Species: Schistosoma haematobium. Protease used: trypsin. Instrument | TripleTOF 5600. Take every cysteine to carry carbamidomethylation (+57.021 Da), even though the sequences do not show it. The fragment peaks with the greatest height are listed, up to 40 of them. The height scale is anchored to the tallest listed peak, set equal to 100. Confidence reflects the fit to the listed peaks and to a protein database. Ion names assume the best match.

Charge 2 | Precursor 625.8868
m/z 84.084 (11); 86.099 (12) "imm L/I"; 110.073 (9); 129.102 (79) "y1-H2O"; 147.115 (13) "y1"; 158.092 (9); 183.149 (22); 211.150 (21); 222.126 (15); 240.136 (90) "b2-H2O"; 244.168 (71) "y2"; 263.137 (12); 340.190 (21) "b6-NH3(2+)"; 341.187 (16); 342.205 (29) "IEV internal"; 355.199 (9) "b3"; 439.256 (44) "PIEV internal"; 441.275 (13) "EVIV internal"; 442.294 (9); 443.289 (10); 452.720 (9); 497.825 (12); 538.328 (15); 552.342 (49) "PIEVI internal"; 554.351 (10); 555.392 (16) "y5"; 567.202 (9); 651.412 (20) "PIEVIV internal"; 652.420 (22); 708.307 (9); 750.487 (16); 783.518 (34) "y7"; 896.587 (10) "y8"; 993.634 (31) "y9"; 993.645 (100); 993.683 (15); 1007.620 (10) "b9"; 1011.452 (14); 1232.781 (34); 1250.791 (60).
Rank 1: EKPIEVIVVPK (confident, 99%)
Modified residues: none | Error: -4.4 ppm | Intensity explained: 54% | Cleavages seen: 6 of 10 | Order taken from the database: E1-K2, E5-V6, I7-V9